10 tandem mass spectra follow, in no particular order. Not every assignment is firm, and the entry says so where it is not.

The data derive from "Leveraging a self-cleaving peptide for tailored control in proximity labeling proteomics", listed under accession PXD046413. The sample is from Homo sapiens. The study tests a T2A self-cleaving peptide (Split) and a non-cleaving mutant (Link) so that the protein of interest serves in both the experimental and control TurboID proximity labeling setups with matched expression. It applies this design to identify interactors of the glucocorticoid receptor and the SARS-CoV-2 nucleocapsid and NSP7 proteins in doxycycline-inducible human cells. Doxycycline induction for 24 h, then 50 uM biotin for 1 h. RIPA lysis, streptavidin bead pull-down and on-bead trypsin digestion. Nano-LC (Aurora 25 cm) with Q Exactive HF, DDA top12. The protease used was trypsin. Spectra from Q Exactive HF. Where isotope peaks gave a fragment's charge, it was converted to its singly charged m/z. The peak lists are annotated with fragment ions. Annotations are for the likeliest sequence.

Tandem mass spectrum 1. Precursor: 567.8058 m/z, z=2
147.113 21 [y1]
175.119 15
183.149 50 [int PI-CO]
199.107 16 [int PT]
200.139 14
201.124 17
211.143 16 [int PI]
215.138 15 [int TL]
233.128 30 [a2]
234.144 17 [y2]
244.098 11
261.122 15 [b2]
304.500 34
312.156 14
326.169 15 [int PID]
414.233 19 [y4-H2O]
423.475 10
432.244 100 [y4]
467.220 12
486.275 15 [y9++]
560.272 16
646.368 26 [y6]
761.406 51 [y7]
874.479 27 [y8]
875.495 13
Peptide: YPIDTLPTSK
Confidence in the match: firm, 99%

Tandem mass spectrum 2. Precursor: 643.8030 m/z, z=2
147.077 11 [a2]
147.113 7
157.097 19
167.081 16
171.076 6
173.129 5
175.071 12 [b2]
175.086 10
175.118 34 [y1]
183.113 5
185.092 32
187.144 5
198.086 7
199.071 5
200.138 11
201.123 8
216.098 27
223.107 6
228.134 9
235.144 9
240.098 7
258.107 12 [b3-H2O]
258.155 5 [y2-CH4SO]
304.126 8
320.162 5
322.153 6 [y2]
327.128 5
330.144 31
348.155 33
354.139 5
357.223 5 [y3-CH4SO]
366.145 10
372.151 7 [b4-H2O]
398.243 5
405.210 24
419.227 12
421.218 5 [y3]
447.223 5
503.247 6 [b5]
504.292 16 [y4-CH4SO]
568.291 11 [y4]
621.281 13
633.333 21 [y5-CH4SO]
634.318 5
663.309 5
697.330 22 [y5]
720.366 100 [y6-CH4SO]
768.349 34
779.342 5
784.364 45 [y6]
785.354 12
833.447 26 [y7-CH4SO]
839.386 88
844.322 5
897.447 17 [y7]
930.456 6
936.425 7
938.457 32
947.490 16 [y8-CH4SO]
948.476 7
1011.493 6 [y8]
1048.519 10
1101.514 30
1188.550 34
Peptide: SSTNLSEFVM[Oxidation]R
Confidence in the match: firm, 99%

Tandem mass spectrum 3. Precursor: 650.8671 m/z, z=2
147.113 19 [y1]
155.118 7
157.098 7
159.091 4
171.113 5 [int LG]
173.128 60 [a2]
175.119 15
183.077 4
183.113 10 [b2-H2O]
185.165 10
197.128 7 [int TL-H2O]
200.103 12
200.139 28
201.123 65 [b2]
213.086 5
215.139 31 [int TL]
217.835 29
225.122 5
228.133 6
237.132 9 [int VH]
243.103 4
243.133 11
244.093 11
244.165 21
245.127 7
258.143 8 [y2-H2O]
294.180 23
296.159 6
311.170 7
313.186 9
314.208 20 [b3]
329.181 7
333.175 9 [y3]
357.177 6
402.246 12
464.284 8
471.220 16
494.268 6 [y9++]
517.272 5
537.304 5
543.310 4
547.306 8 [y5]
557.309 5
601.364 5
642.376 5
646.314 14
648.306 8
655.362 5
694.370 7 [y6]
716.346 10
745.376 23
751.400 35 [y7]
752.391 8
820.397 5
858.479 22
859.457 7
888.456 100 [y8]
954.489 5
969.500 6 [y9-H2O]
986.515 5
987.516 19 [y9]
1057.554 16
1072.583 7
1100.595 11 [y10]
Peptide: TVIVHGFTLGEK
Confidence in the match: firm, 99%

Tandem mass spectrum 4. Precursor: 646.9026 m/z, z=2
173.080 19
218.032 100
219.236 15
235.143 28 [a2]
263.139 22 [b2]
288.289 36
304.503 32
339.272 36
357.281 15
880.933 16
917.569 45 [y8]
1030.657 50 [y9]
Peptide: YVLFVLAVLQK
Confidence in the match: tentative, 60%

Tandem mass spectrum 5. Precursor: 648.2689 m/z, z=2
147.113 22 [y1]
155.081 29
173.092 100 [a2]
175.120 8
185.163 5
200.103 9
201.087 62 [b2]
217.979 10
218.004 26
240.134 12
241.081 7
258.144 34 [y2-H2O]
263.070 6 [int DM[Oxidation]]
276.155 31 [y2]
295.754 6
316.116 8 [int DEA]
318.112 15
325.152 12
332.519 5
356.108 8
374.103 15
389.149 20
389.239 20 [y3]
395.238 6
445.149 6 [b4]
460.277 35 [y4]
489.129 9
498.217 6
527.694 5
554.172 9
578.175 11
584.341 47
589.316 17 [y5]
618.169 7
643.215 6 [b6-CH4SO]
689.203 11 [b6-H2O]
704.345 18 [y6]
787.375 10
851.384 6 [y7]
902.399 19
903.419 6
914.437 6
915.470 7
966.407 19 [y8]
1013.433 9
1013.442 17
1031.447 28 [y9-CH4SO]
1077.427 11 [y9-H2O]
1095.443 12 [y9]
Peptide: AEEDM[Oxidation]DEAIEK
Confidence in the match: firm, 99%

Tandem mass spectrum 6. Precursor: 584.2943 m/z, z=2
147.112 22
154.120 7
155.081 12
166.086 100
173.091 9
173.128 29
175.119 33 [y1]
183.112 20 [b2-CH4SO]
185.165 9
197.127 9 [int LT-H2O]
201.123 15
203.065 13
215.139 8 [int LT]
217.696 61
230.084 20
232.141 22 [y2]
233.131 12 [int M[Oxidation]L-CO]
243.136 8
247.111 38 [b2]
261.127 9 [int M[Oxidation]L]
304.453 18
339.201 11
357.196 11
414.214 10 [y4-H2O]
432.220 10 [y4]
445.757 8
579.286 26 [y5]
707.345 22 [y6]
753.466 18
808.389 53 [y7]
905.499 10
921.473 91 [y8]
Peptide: VM[Oxidation]LTQFAEGR
Confidence in the match: firm, 99%

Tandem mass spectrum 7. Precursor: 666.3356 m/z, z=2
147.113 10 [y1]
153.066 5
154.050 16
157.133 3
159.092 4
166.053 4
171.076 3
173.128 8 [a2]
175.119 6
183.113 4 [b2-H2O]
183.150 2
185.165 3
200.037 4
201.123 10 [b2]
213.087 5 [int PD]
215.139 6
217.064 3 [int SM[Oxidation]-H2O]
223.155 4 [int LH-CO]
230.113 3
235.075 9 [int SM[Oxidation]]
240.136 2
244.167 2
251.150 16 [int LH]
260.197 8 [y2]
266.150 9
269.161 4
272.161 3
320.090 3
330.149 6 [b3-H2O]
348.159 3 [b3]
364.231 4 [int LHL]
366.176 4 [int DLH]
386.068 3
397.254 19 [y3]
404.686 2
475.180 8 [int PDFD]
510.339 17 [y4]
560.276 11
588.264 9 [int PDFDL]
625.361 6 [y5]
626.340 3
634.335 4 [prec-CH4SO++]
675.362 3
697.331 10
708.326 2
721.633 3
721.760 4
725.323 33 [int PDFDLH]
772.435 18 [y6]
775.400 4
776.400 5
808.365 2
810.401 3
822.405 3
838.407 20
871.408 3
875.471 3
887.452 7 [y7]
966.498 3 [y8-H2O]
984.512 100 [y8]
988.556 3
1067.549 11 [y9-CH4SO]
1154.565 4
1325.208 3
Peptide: ISM[Oxidation]PDFDLHLK
Confidence in the match: firm, 99%

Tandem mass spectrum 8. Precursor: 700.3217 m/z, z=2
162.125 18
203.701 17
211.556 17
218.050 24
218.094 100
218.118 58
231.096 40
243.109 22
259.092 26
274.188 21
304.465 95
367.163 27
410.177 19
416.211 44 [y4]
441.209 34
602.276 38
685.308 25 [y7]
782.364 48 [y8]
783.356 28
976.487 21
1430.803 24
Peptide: SSENTVPPGDPGDK
Confidence in the match: tentative, 60%

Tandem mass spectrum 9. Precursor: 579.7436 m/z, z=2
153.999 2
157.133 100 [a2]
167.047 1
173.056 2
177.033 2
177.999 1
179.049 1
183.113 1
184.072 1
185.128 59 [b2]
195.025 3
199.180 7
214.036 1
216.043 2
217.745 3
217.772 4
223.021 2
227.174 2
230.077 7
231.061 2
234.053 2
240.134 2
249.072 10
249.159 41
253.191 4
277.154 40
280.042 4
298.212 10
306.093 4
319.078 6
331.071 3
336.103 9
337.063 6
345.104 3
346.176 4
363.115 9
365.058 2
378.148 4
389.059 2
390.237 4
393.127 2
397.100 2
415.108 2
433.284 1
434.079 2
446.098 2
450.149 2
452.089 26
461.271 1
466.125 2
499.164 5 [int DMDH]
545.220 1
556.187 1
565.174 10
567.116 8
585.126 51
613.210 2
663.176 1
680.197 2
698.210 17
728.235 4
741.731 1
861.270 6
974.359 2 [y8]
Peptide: ALDDMDHEGR
Confidence in the match: tentative, 60%

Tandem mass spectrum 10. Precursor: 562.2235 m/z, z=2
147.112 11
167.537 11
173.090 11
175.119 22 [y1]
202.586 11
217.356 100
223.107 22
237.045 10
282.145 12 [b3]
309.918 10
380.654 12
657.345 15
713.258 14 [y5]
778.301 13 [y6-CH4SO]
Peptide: [Gln->pyro-Glu]-QAVEEM[Oxidation]M[Oxidation]DR
Confidence in the match: good, 90%